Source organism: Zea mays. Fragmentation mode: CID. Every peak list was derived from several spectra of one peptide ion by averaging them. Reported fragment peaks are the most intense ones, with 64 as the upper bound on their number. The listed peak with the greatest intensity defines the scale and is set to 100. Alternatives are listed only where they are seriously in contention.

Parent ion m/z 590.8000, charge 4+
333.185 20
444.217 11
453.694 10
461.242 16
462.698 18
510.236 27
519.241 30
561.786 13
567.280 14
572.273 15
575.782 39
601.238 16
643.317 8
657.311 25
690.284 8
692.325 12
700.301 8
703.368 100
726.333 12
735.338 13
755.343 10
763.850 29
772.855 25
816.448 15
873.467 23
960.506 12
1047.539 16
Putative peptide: PHGHGDVHSLLYSSGLLEQWK [0.99]
Monoisotopic mass: 2359.1709 Da
Fragment annotation: y2 = 333.185, y3-NH3 = 444.217, b9-H2O²⁺ = 453.694, y3 = 461.242, b9²⁺ = 462.698, b10-H2O²⁺ = 510.236, b10²⁺ = 519.241, y4-H2O = 572.273, b11²⁺ = 575.782, b6 = 601.238, b12²⁺ = 657.311, b7 = 700.301, y5 = 703.368, b14-H2O²⁺ = 735.338, b15-H2O²⁺ = 763.850, b15²⁺ = 772.855, y6 = 816.448, y7 = 873.467, y8 = 960.506, y9 = 1047.539